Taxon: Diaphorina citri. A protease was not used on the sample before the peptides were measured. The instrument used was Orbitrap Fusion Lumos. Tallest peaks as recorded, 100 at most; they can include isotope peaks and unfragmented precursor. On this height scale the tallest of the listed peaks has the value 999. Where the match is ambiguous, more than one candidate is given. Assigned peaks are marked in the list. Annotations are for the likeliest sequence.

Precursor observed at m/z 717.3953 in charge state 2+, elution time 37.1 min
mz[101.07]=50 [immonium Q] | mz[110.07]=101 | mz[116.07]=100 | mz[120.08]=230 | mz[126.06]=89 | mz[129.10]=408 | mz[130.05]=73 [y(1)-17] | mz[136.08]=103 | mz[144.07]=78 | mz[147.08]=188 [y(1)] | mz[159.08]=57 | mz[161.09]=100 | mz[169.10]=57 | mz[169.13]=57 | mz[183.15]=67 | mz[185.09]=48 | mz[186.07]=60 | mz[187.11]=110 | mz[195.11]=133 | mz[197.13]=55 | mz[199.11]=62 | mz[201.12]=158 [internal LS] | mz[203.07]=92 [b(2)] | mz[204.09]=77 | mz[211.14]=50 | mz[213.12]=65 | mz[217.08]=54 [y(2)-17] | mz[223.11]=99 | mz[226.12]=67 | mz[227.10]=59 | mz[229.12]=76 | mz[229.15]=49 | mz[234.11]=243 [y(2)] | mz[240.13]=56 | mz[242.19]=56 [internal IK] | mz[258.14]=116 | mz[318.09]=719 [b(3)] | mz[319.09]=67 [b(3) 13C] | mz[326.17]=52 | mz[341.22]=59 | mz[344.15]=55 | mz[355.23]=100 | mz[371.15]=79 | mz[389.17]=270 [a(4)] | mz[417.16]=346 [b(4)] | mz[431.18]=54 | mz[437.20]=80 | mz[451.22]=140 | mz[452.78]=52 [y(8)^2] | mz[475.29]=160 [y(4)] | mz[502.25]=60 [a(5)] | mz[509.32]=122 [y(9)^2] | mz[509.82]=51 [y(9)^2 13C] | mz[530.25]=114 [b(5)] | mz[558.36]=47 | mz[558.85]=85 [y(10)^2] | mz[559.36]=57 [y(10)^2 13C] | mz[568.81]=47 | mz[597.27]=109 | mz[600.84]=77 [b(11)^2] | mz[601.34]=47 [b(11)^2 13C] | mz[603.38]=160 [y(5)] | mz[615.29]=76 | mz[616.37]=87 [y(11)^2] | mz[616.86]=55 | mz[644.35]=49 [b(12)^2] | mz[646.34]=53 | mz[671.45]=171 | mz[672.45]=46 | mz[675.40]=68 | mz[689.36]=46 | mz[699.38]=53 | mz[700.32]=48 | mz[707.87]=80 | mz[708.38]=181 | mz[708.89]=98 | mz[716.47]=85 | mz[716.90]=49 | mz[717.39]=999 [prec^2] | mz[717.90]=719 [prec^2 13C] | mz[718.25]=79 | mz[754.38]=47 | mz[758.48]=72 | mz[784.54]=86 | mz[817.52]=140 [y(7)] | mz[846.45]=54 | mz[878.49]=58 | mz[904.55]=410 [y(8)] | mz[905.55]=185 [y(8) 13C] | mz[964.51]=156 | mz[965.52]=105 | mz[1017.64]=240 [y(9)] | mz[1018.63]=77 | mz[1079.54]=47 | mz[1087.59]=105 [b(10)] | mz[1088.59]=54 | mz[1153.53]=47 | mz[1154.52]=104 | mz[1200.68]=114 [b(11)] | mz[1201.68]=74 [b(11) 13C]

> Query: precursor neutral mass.
1432.776 Da = 2 × (m/z − 1.00728).

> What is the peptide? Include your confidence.
SDDVLSTIKKISQ
Reliability: firm

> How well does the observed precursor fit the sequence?
Calc. m/z 717.3959, error -0.9 ppm.